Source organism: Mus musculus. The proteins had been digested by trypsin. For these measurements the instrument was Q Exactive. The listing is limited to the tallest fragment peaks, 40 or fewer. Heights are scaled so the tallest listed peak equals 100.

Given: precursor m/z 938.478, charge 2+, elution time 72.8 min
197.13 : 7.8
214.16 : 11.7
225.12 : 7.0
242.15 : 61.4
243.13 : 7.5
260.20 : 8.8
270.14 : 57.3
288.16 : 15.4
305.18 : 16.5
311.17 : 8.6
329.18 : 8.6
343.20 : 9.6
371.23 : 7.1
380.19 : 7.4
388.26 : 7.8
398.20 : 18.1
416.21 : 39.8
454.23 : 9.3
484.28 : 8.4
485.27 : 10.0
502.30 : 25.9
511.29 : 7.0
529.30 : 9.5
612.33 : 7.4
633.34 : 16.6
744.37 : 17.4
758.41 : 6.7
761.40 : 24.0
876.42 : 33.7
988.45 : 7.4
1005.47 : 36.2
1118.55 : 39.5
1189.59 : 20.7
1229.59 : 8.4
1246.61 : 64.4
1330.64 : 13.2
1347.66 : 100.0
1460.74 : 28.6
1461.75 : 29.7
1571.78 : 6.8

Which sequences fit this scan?
1) SSIQITGALEDQMNQLK, confident, 99%

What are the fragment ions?
int. IQ-CO at 214.16, int. LE-H2O at 225.12, int. IQ at 242.15, int. LE at 243.13, y2 at 260.20, b3-H2O at 270.14, b3 at 288.16, int. SIQ-H2O at 311.17, int. SIQ at 329.18, int. QIT at 343.20, y3-NH3 at 371.23, y3 at 388.26, b4-H2O at 398.20, b4 at 416.21, y4-NH3 at 485.27, y4 at 502.30, b5-H2O at 511.29, b5 at 529.30, b6-H2O at 612.33, y5 at 633.34, y6-NH3 at 744.37, b8 at 758.41, y6 at 761.40, y7 at 876.42, y8-NH3 at 988.45, y8 at 1005.47, y9 at 1118.55, y10 at 1189.59, y11-NH3 at 1229.59, y11 at 1246.61, y12-NH3 at 1330.64, y12 at 1347.66, y13 at 1460.74, y13 M+1 at 1461.75, y14-NH3 at 1571.78

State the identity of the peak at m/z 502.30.
Identity of m/z 502.30: y4 - the last 4 residues (NQLK), charge 1+.